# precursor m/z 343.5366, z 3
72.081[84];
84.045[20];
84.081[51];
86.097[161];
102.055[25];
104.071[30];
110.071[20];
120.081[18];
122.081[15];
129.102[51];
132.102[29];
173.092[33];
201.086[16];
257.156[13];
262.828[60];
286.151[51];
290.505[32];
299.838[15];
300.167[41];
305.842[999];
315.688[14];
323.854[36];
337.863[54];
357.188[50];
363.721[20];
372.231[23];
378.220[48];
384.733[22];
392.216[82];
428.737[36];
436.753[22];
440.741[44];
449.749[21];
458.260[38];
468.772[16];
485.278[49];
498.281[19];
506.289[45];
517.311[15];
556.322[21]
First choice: REAVRREL, near certain
Modified residues: none
Chemical formula: C42H77N17O13
Calculated monoisotopic mass: 1027.5887 Da
Matched intensity: 26%
Backbone bonds with an ion: 5 of 7
Taxon: Homo sapiens
Measured neutral mass: 1027.588 Da
Stretches of unproven order: V4-R6
Annotation: Imm-V (72.081), Imm-E-H2O (84.045), Imm-L/I (86.097), Imm-E (102.055), y1 (132.102), b2 (286.151), prec-NH3³⁺ (337.863), b3 (357.188), y6-NH3²⁺ (363.721), y6²⁺ (372.231), b6²⁺ (384.733), y7²⁺ (436.753), b7-NH3²⁺ (440.741), y4-NH3 (556.322)

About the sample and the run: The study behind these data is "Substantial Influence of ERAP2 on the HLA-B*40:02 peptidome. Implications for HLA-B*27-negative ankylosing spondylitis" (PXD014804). Source organism: Homo sapiens. Recorded for this sample: strain: HMy2.C1R transfected with HLA-B*40:02; material: B lymphoblastoid cells; extract: HLA class I-bound peptides (W6/32 immunoaffinity, acid elution). The peptides were not produced by a protease digestion step. Fragmentation: HCD; instrument: Q Exactive.